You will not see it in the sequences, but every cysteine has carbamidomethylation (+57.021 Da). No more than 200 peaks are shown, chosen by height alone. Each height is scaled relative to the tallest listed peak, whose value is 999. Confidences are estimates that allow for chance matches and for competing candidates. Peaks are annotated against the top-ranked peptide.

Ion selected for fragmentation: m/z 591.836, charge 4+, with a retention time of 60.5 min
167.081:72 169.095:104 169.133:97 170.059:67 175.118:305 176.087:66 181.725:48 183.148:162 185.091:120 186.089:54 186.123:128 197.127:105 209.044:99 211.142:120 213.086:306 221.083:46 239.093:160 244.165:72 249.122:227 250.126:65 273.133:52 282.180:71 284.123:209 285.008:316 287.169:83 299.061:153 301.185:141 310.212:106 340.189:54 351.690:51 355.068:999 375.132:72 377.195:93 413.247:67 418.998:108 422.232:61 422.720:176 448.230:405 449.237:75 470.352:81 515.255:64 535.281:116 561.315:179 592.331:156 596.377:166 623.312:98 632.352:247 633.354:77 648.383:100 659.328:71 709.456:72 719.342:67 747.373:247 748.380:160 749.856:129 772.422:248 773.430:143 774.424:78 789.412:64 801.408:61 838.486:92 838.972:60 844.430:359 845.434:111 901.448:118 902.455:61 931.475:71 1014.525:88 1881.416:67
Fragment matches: y1 (175.118); y3 (377.195); y4 (448.230); y5 (561.315); y6 (632.352); y7 (747.373); y8 (844.430); y8(2+) (422.720); b3 (287.169); b6 (596.377); b7 (709.456); b8 (838.486); internal-PLA (282.180); internal-APD (284.123); internal-PVL (310.212); y4+i (449.237); y6+i (633.354); y7+i (748.380); y8+i (845.434)
Best hit: TGKPVLIEKPLATTAPDALAMAR - high, 90%
Observed mass: 2363.315 Da
Order not shown by the fragments: T1-K3, P4-L6, K9-A15, M21-A22

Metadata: The sample comes from Nitrospira moscoviensis. Conditions of this sample: run type: fraction series; strain: M-1; genome: NZ_CP011801.1; material: cells; medium: NOB mineral salts medium with nitrite; setting: membrane bioreactor, steady state; extract: soluble protein fraction, high pH reversed-phase fractionated; fraction: high pH fraction 6. Digest: trypsin. Tandem mass spectra were obtained on Q Exactive.